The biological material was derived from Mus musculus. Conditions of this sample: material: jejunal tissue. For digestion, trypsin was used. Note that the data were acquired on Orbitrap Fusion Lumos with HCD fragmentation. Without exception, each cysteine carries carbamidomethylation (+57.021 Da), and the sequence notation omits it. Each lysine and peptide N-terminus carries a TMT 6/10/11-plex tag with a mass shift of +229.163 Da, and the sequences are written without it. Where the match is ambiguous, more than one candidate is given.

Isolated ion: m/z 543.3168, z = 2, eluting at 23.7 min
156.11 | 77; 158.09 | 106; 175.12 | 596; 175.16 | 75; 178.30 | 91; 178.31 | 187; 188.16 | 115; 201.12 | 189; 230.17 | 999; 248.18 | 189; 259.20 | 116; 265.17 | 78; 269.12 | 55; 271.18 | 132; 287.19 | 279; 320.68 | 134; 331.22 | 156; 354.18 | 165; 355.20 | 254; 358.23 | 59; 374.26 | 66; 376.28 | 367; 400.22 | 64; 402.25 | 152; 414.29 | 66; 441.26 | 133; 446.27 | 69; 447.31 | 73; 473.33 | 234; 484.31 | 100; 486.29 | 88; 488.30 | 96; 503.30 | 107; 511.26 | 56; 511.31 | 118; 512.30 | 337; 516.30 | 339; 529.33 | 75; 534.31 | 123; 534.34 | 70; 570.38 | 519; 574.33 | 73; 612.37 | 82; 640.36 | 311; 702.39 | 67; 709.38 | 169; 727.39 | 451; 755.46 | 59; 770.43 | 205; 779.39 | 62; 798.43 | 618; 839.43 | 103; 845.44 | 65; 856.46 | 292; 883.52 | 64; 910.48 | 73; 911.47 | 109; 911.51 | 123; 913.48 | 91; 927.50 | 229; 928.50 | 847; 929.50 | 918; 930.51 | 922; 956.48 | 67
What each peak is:
- 175.12: y1 +R
- 446.27: y4 +SAL
- 574.33: y5 +Q
- 702.39: y7 +GA
- 400.22: y8^2 +P
- 287.19: b1 +G
- 441.26: b3 +PG
- 512.30: b4 +A
- 640.36: b5 +Q
- 727.39: b6 +S
- 798.43: b7 +A
- 911.51: b8 +L
- 158.09: y1-NH3
- 271.18: y2-NH3
- 709.38: b6-H2O
- 259.20: a1
- 484.31: a4
- 612.37: a5
- 770.43: a7
- 883.52: a8
- 534.31: parent-H2O^2
- 354.18: int PGAQ
- 230.17: cleaved tag
Putative peptide: GPGAQSALR
ID confidence: 0.99
Mods: only the fixed ones | Elemental formula: C43[13C]4H81N14[15N]O14 | Calculated mass: 1084.6192 Da | Share of listed intensity explained: 40% | Measured neutral mass: 1084.619 Da | Order taken from the database: none